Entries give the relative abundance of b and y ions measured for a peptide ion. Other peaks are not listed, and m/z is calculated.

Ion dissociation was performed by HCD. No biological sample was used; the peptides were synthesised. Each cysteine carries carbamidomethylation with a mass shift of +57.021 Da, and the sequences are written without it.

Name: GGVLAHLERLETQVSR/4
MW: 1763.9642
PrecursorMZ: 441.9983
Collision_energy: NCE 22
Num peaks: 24
115.050 4 b2
175.119 1 y1
214.119 5 b3
262.151 3 y2
295.666 1 y5^2+
327.203 1 b4
361.219 5 y3
456.585 10 y11^3+
468.925 1 b13^3+
480.264 22 y12^3+
489.278 1 y4
517.958 100 y13^3+
550.981 42 y14^3+
559.302 2 y9^2+
569.988 7 y15^3+
588.330 1 b11^2+
590.326 1 y5
615.844 5 y10^2+
638.854 2 b12^2+
648.383 1 b7
684.373 2 y11^2+
702.883 2 b13^2+
719.892 3 y12^2+
752.418 1 b14^2+

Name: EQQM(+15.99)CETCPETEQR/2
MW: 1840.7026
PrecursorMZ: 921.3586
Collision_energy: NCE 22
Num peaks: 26
175.119 8 y1
258.108 3 b2
303.178 14 y2
386.167 4 b3
432.220 15 y3
533.202 2 b4
533.268 18 y4
655.261 1 y10^2+
662.310 3 y5
693.233 3 b5
728.779 8 y11^2+
759.363 100 y6
792.808 34 y12^2+
822.276 5 b6
856.837 2 y13^2+
919.394 33 y7
923.323 8 b7
1020.441 21 y8
1083.354 14 b8
1149.484 9 y9
1309.515 14 y10
1410.497 2 b11
1456.550 6 y11
1539.540 2 b12
1584.609 2 y12
1667.598 2 b13

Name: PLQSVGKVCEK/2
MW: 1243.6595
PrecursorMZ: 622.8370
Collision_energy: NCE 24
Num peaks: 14
147.113 26 y1
211.144 29 b2
339.203 65 b3
426.235 10 b4
436.186 11 y3
517.769 100 y9^2+
525.303 12 b5
535.254 9 y4
574.311 47 y10^2+
720.371 96 y6
819.439 15 y7
906.471 84 y8
1034.530 54 y9
1098.561 14 b10

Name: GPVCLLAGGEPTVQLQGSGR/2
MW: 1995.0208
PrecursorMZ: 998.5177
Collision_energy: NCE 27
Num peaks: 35
155.081 5 b2
175.119 3 y1
232.140 6 y2
254.150 7 b3
319.172 3 y3
376.194 22 y4
414.181 14 b4
504.252 14 y5
521.786 1 y10^2+
527.265 28 b5
617.337 14 y6
640.349 34 b6
711.386 38 b7
735.389 1 y15^2+
745.395 22 y7
768.407 12 b8
791.931 1 y16^2+
825.429 7 b9
844.464 6 y8
871.946 3 y17^2+
945.511 3 y9
954.471 32 b10
1042.564 96 y10
1152.572 2 b12
1171.607 13 y11
1228.628 33 y12
1251.640 5 b13
1285.650 100 y13
1356.687 72 y14
1379.699 2 b14
1469.771 31 y15
1492.783 2 b15
1582.855 9 y16
1620.841 2 b16
1742.885 3 y17

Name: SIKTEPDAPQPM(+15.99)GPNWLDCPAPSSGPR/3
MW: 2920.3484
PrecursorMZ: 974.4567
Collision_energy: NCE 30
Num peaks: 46
175.119 1 y1
201.123 2 b2
272.172 4 y2
300.659 4 y6^2+
329.193 4 y3
384.704 5 y8^2+
416.225 3 y4
421.716 1 b8^2+
430.266 4 b4
464.719 6 y9^2+
503.257 3 y5
534.272 1 b10^2+
559.309 18 b5
582.798 1 b11^2+
600.310 38 y6
656.361 1 b6
671.347 7 y7
671.814 1 y12^2+
768.400 62 y8
771.388 6 b7
777.362 6 y14^2+
790.375 3 b15^2+
805.873 7 y15^2+
842.425 23 b8
879.390 1 y16^2+
883.414 6 b16^2+
927.917 59 y17^2+
928.431 100 y9
939.478 2 b9
939.956 3 b17^2+
997.470 2 b18^2+
1040.472 10 y19^2+
1043.458 52 y10
1067.537 34 b10
1075.991 2 y20^2+
1077.485 2 b19^2+
1156.542 26 y11
1182.031 4 y22^2+
1311.625 4 b12
1342.621 8 y12
1368.646 4 b13
1456.664 3 y13
1553.717 4 y14
1579.742 2 b15
1610.738 6 y15
1854.826 2 y17

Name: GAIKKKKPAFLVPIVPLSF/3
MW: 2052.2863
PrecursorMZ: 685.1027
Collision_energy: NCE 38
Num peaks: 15
166.086 94 y1
242.150 6 b3
253.118 72 y2
463.255 30 y4
498.340 9 b5
535.348 9 b10^2+
591.890 20 b11^2+
626.435 13 b6
641.424 100 b12^2+
689.950 50 b13^2+
746.492 53 b14^2+
754.530 6 b7
796.027 44 b15^2+
1182.772 6 b11
1281.841 24 b12

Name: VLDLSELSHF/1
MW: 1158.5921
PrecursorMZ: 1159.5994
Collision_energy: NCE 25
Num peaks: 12
303.145 75 y2
390.177 83 y3
503.261 48 y4
528.303 15 b5
632.304 27 y5
657.345 40 b6
719.336 29 y6
770.429 36 b7
832.420 51 y7
857.461 29 b8
947.447 21 y8
994.520 100 b9

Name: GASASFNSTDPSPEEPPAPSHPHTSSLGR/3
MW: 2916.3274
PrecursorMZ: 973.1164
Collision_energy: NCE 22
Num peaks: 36
129.066 2 b2
175.119 1 y1
216.098 5 b3
232.140 2 y2
287.135 5 b4
374.167 8 b5
427.728 2 y8^2+
432.257 1 y4
496.257 1 y9^2+
521.235 8 b6
588.299 30 y11^2+
620.336 2 y6
623.818 3 y12^2+
635.278 6 b7
672.344 5 y13^2+
720.871 96 y14^2+
785.392 7 y15^2+
823.358 4 b9
854.448 9 y8
898.440 25 y17^2+
938.385 40 b10
941.956 4 y18^2+
990.482 100 y19^2+
1047.996 13 y20^2+
1098.519 10 y21^2+
1122.470 5 b12
1142.035 12 y22^2+
1175.592 3 y11
1199.057 19 y23^2+
1200.030 29 b24^2+
1272.591 4 y24^2+
1316.107 7 y25^2+
1351.626 1 y26^2+
1440.734 5 y14
1477.608 9 b15
1742.750 1 b18

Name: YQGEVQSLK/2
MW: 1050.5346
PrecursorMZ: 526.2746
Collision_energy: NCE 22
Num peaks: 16
147.113 3 y1
260.197 1 y2
292.129 69 b2
347.229 5 y3
349.151 3 b3
444.743 13 y8^2+
475.287 4 y4
478.193 3 b4
574.356 7 y5
577.262 1 b5
703.398 3 y6
705.320 1 b6
760.420 100 y7
792.352 1 b7
888.479 4 y8
905.436 1 b8

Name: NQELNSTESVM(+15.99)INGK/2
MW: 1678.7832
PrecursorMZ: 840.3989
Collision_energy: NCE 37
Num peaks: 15
147.113 7 y1
204.134 22 y2
243.109 100 b2
318.177 44 y3
372.151 78 b3
431.261 24 y4
485.235 5 b4
578.297 27 y5
677.365 7 y6
686.310 4 b6
764.397 16 y7
893.440 8 y8
994.487 8 y9
1081.519 5 y10
1195.562 5 y11

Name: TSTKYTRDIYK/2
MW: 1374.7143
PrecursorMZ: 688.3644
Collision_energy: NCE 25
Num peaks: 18
147.113 57 y1
189.087 8 b2
310.176 78 y2
423.260 46 y3
477.238 18 b8^2+
533.780 26 b9^2+
543.801 28 y8^2+
581.293 13 b5
594.325 98 y9^2+
615.312 77 b10^2+
637.841 39 y10^2+
795.436 33 y6
953.469 64 b8
958.499 100 y7
1066.553 75 b9
1086.594 22 y8
1187.642 15 y9
1229.616 63 b10

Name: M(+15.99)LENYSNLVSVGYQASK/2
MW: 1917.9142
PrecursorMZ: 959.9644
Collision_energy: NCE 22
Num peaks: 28
147.113 2 y1
234.145 8 y2
261.127 21 b2
305.182 10 y3
390.169 19 b3
433.241 11 y4
504.212 10 b4
596.304 8 y5
653.325 78 y6
667.276 26 b5
752.394 18 y7
754.308 7 b6
829.905 7 y15^2+
839.426 100 y8
868.351 5 b7
938.494 43 y9
981.435 23 b8
1051.578 16 y10
1080.503 28 b9
1165.621 19 y11
1167.535 6 b10
1252.653 49 y12
1266.604 9 b11
1323.625 2 b12
1415.717 17 y13
1486.688 2 b13
1529.759 25 y14
1658.802 14 y15

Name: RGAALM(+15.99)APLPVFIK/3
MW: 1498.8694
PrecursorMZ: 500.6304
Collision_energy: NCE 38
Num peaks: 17
147.113 17 y1
204.136 1 y3^2+
235.148 3 b5^2+
260.197 8 y2
285.167 2 b3
302.197 3 y5^2+
308.665 19 b6^2+
356.204 29 b4
407.265 22 y3
469.288 100 b5
506.334 3 y4
603.386 44 y5
616.324 22 b6
687.361 14 b7
716.471 5 y6
813.523 15 y7
884.560 4 y8

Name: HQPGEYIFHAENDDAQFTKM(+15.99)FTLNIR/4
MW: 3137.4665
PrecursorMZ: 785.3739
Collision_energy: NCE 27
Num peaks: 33
175.119 13 y1
266.125 100 b2
515.330 3 y4
519.792 5 y8^2+
555.262 6 b9^2+
570.316 5 y9^2+
590.780 3 b10^2+
616.378 6 y5
643.850 5 y10^2+
655.302 4 b11^2+
707.879 3 y11^2+
712.305 3 b6
712.323 3 b12^2+
723.013 7 y18^3+
743.398 9 y12^2+
763.446 11 y6
800.911 4 y13^2+
825.389 3 b7
827.350 4 b14^2+
862.869 7 b15^2+
910.482 10 y7
915.446 6 y15^2+
926.898 4 b16^2+
958.457 19 y24^3+
972.457 19 b8
979.967 3 y16^2+
1000.432 4 b17^2+
1015.486 13 y17^2+
1038.576 3 y8
1084.016 4 y18^2+
1139.624 4 y9
1157.550 5 y19^2+
1286.693 4 y10